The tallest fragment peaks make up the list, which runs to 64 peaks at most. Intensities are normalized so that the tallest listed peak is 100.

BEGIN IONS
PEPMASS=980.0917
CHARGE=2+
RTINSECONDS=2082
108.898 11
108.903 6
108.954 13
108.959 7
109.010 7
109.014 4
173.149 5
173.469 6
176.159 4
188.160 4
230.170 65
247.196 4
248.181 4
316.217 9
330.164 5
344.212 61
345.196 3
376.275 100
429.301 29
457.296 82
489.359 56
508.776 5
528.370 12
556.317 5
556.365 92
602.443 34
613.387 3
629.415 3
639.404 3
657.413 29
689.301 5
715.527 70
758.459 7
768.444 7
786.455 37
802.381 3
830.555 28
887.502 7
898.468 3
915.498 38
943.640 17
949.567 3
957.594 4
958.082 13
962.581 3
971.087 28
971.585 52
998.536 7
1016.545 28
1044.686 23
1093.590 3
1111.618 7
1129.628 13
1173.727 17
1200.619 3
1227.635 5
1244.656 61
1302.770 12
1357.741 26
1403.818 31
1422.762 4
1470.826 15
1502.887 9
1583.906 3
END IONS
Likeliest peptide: (+229.16)-NLVTEETLDLLIK(+229.16)
Probability: 99%
Mods: a TMT 6/10/11-plex tag on the N-terminus and a TMT 6/10/11-plex tag on K13; Formula: C83[13C]8H157N17[15N]2O27; Monoisotopic mass: 1958.1705 Da; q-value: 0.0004; Source protein: Glucose-6-phosphate isomerase (CTHT_0035120, G0S6P5); Residues: 66-78; Order taken from the database: none
Peak labels: y1 at 376.28 | y2 at 489.36 | y3 at 602.44 | y4 at 715.53 | y5 at 830.56 | y6 at 943.64 | y7 at 1044.69 | y8 at 1173.73 | y9 at 1302.77 | y10 at 1403.82 | y11 at 1502.89 | b1 at 344.21 | b2 at 457.30 | b3 at 556.37 | b4 at 657.41 | b5 at 786.46 | b6 at 915.50 | b7 at 1016.55 | b8 at 1129.63 | b9 at 1244.66 | b10 at 1357.74 | b11 at 1470.83 | b12 at 1583.91 | b4-H2O at 639.40 | b5-H2O at 768.44 | b6-NH3 at 898.47 | b7-H2O at 998.54 | b8-H2O at 1111.62 | b9-NH3 at 1227.64 | a1 at 316.22 | a2 at 429.30 | a3 at 528.37 | a4 at 629.42 | a5 at 758.46 | a6 at 887.50 | prec-H2O 2+ at 971.09 | prec-NH3 2+ at 971.59 | int(VTE) at 330.16 | whole tag at 230.17

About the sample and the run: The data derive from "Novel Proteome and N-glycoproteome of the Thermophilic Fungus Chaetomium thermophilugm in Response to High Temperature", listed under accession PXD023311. The sample was sourced from Thermochaetoides thermophila. Sample details: strain: CGMCC 3.17990; material: mycelium; medium: CCM medium; time: 3 days growth; temperature: 30, 50 and 55 °C mixed in one TMT set; fraction: 2. Digested with trypsin. Recorded with HCD fragmentation (instrument: Q Exactive Plus).